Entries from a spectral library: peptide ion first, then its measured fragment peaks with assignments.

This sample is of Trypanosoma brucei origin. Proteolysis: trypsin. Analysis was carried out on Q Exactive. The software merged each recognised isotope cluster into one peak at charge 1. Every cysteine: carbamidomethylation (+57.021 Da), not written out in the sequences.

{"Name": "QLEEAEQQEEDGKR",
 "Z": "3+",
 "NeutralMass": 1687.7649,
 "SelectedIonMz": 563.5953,
 "MZ": [101.071, 102.055, 110.072, 129.066, 129.103, 130.050, 130.086, 141.066, 147.113, 155.082, 169.134, 173.092, 175.119, 180.102, 180.622, 183.077, 195.077, 196.145, 197.129, 201.087, 212.104, 213.088, 214.155, 224.140, 225.124, 230.150, 231.098, 238.135, 240.098, 241.082, 242.151, 258.108, 259.092, 284.125, 293.652, 303.213, 312.119, 329.147, 330.127, 353.182, 354.165, 360.235, 367.178, 368.157, 369.139, 371.193, 422.205, 441.164, 475.263, 477.220, 477.720, 482.219, 486.231, 507.716, 532.263, 535.250, 553.262, 586.289, 586.762, 587.277, 594.295, 604.306, 617.291, 651.786, 682.305, 699.338, 700.322, 706.307, 706.802, 707.378, 715.322, 715.337, 733.348, 810.365, 826.372, 843.398, 844.383, 846.434, 861.407, 867.386, 955.413, 955.422, 972.443, 981.537, 989.466, 1058.456, 1066.445, 1083.476, 1100.500, 1118.496, 1118.507, 1123.571, 1189.547, 1283.552, 1300.577, 1318.588, 1447.627, 1636.723, 1653.745, 1670.763],
 "y": [49, 94, 4, 32, 50, 13, 7, 11, 12, 6, 6, 14, 49, 18, 7, 6, 6, 22, 99, 22, 5, 8, 40, 20, 32, 7, 10, 5, 30, 34, 10, 15, 30, 7, 6, 5, 19, 10, 12, 12, 17, 76, 7, 6, 8, 5, 13, 5, 43, 5, 15, 39, 25, 7, 4, 5, 56, 7, 8, 8, 5, 74, 43, 5, 55, 7, 6, 11, 12, 5, 41, 13, 100, 22, 11, 9, 56, 12, 71, 20, 4, 21, 79, 24, 46, 10, 11, 31, 43, 7, 31, 21, 77, 6, 28, 34, 36, 9, 23, 55],
 "ion": ["a1", "E immonium", "", "", "", "", "", "", "", "", "", "internal EA-CO", "y1", "", "y3 2+", "internal EA-H2O", "", "", "", "internal EA", "", "", "a2", "b2-H2O", "b2-NH3", "", "internal EE-CO", "y4 2+", "internal EQ-H2O", "internal EE-H2O", "b2", "internal EQ", "internal EE", "", "y5-H2O 2+", "y2", "internal EEA-H2O", "internal AEQ", "internal EEA", "b3-H2O", "b3-NH3", "y3", "y6 2+", "", "", "b3", "y7-H2O 2+", "", "y4", "", "", "", "y8-H2O 2+", "", "", "", "b5-H2O", "", "y10-NH3 2+", "y5-NH3", "", "y5", "", "", "b6-H2O", "", "b6", "", "", "", "", "y6-H2O", "y6", "b7-H2O", "", "y7-H2O", "y7-NH3", "", "y7", "", "", "", "y8-NH3", "", "y8", "", "", "", "y9-H2O", "", "y9", "", "y10", "", "y11-H2O", "y11", "y12", "", "", ""]}
Estimated confidence: 99%

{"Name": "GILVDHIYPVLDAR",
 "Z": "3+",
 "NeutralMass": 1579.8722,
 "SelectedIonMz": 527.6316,
 "MZ": [101.071, 102.056, 110.072, 115.087, 116.071, 120.081, 129.066, 129.103, 130.050, 130.065, 130.087, 136.076, 141.102, 143.118, 147.113, 148.061, 155.082, 157.134, 158.093, 159.078, 159.092, 169.134, 171.113, 171.149, 173.129, 175.087, 175.119, 185.129, 185.165, 186.088, 186.124, 187.107, 197.129, 199.181, 201.124, 213.160, 214.119, 215.140, 217.083, 223.155, 225.098, 225.122, 227.175, 229.129, 235.092, 246.156, 251.150, 253.093, 262.152, 284.197, 306.160, 324.193, 334.154, 335.699, 352.162, 361.183, 366.178, 395.230, 402.208, 404.223, 411.185, 425.241, 437.252, 465.247, 466.264, 474.269, 517.310, 550.334, 564.325, 573.339, 578.331, 588.350, 628.313, 633.315, 635.349, 659.383, 670.388, 677.411, 729.414, 730.418, 741.391, 748.435, 790.499, 796.385, 798.413, 833.453, 842.963, 881.467, 909.470, 911.494, 918.443, 946.532, 960.596, 1055.561, 1083.592, 1103.522, 1198.621, 1297.691, 1410.774, 1571.833],
 "y": [6, 10, 22, 4, 2, 29, 2, 17, 2, 4, 9, 42, 2, 100, 15, 8, 2, 5, 4, 2, 7, 10, 19, 2, 16, 3, 22, 2, 8, 2, 3, 2, 10, 14, 8, 2, 2, 3, 5, 2, 5, 2, 7, 3, 11, 83, 6, 15, 5, 5, 4, 7, 5, 7, 14, 6, 9, 8, 2, 10, 2, 2, 9, 20, 10, 21, 5, 7, 8, 10, 14, 10, 4, 6, 7, 8, 63, 9, 2, 6, 15, 8, 11, 5, 2, 68, 2, 2, 2, 8, 2, 21, 5, 14, 9, 3, 10, 8, 24, 6],
 "ion": ["", "", "H immonium", "", "", "", "", "", "", "", "", "Y immonium", "", "a2", "", "", "", "", "y1-NH3", "", "", "internal PV-CO", "b2", "", "", "", "y1", "", "internal LV-CO", "", "", "", "internal PV", "internal IL-CO", "", "internal LV", "", "", "", "internal HI-CO", "internal DH-CO", "", "internal IL", "y2-NH3", "", "y2", "internal HI", "internal DH", "", "b3", "", "", "", "y6 2+", "internal VDH", "y3", "internal DHI", "", "", "", "", "internal PVLD", "", "internal LVDH", "", "y4", "", "", "", "y5", "", "", "", "", "b6", "", "y6", "", "", "b7-H2O", "", "b7", "", "", "", "y7", "", "", "", "b8", "", "y8", "", "", "y9", "", "y10", "y11", "y12", ""]}
Estimated confidence: 99%

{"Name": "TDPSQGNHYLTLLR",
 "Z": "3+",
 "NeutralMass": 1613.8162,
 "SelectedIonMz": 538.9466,
 "MZ": [101.071, 102.055, 104.054, 110.072, 112.087, 116.072, 120.081, 126.055, 127.087, 129.066, 129.102, 130.065, 130.086, 131.118, 132.081, 136.076, 141.103, 143.118, 145.097, 147.113, 154.050, 157.097, 157.134, 159.078, 159.092, 160.043, 169.097, 169.135, 170.060, 171.077, 171.113, 171.149, 173.129, 175.119, 185.092, 185.128, 185.165, 186.088, 187.108, 187.144, 189.087, 197.128, 201.087, 201.123, 204.134, 213.159, 215.103, 215.139, 216.097, 217.082, 217.136, 227.177, 235.144, 240.098, 242.150, 244.165, 245.129, 249.098, 299.062, 300.062, 301.060, 303.204, 305.128, 311.143, 316.151, 346.176, 371.241, 417.036, 430.241, 442.278, 458.772, 502.335, 504.237, 523.033, 530.792, 547.326, 557.783, 612.376, 615.418, 621.271, 633.827, 634.338, 648.372, 656.343, 683.418, 743.448, 761.463, 777.400, 778.497, 830.475, 834.419, 860.525, 1086.598, 1179.610, 1197.635, 1284.668, 1301.703, 1381.720, 1398.742, 1398.756],
 "y": [21, 13, 5, 26, 3, 4, 64, 5, 5, 21, 47, 6, 16, 14, 4, 65, 3, 12, 4, 25, 4, 12, 15, 4, 16, 3, 5, 7, 6, 44, 13, 4, 6, 42, 5, 5, 22, 4, 22, 3, 69, 5, 4, 16, 9, 11, 4, 6, 4, 100, 6, 3, 4, 3, 8, 3, 10, 14, 10, 12, 17, 9, 4, 6, 19, 5, 4, 6, 27, 3, 4, 21, 3, 3, 4, 47, 4, 11, 25, 6, 4, 23, 42, 6, 5, 4, 28, 5, 18, 6, 17, 28, 10, 8, 26, 23, 50, 18, 42, 8],
 "ion": ["Q immonium", "", "", "H immonium", "R-NH3 immonium", "", "", "", "", "", "", "", "", "", "", "Y immonium", "", "", "", "", "", "", "", "", "", "", "", "", "", "", "", "", "", "y1", "", "", "", "", "", "", "a2", "", "", "", "", "", "", "", "", "b2", "", "", "", "", "", "", "", "", "", "", "", "", "", "", "", "", "", "", "", "", "", "y4", "", "", "", "", "", "", "y5", "internal PSQGNH", "", "", "", "", "", "", "y6-NH3", "", "y6", "", "", "", "y9", "", "y10-NH3", "y11-NH3", "y11", "y12-NH3", "y12", ""]}
Estimated confidence: 99%

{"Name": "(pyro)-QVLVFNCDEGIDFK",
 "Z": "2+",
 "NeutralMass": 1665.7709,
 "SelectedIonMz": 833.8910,
 "MZ": [101.072, 102.056, 104.053, 110.072, 115.087, 120.081, 129.103, 130.065, 130.087, 136.076, 143.118, 147.113, 155.082, 159.092, 169.097, 169.134, 171.113, 173.129, 174.058, 175.119, 183.113, 183.149, 185.166, 187.144, 199.181, 201.124, 212.104, 213.160, 215.140, 227.175, 228.134, 229.119, 240.098, 240.134, 242.151, 246.157, 257.125, 272.171, 278.114, 290.145, 294.182, 296.198, 302.117, 317.221, 324.193, 327.132, 346.176, 358.166, 363.204, 391.199, 395.268, 409.210, 423.260, 427.197, 428.260, 430.175, 459.261, 476.288, 499.758, 504.283, 517.275, 522.325, 527.281, 541.345, 579.315, 589.370, 616.238, 622.309, 654.431, 655.678, 679.617, 687.377, 690.348, 698.588, 708.350, 725.468, 746.355, 752.776, 758.417, 789.413, 823.387, 887.457, 888.496, 960.498, 983.407, 998.486, 1002.543, 1015.517, 1047.578, 1048.607, 1051.599, 1097.458, 1128.588, 1161.672, 1166.610, 1229.671, 1230.644, 1237.637, 1244.530, 1245.515],
 "y": [11, 5, 3, 10, 6, 26, 18, 7, 10, 45, 5, 15, 3, 23, 5, 3, 3, 6, 3, 30, 6, 3, 16, 6, 8, 14, 4, 7, 9, 6, 6, 8, 10, 8, 7, 4, 9, 11, 28, 3, 14, 4, 6, 4, 33, 3, 7, 3, 18, 56, 13, 14, 13, 4, 7, 3, 20, 32, 3, 43, 9, 13, 8, 5, 12, 8, 4, 4, 7, 5, 6, 30, 15, 7, 8, 5, 12, 3, 26, 11, 8, 14, 8, 10, 8, 3, 3, 20, 5, 100, 3, 22, 9, 6, 9, 10, 6, 8, 17, 7],
 "ion": ["Q immonium", "E immonium", "", "", "", "F immonium", "y1-H2O", "", "y1-NH3", "", "", "y1", "", "", "", "", "", "", "", "", "a2", "", "", "", "", "", "", "", "", "", "", "", "", "", "", "", "", "", "", "", "y2", "a3", "", "", "b3", "", "", "", "", "y3-H2O", "a4", "y3", "b4", "", "", "", "", "", "", "y4-H2O", "", "", "", "", "y5", "", "", "", "", "", "", "", "y6-H2O", "", "y6", "", "", "", "", "", "y7", "", "", "", "y8", "", "", "", "", "", "", "y9", "", "", "", "", "", "", "y10", ""]}
Estimated confidence: 99%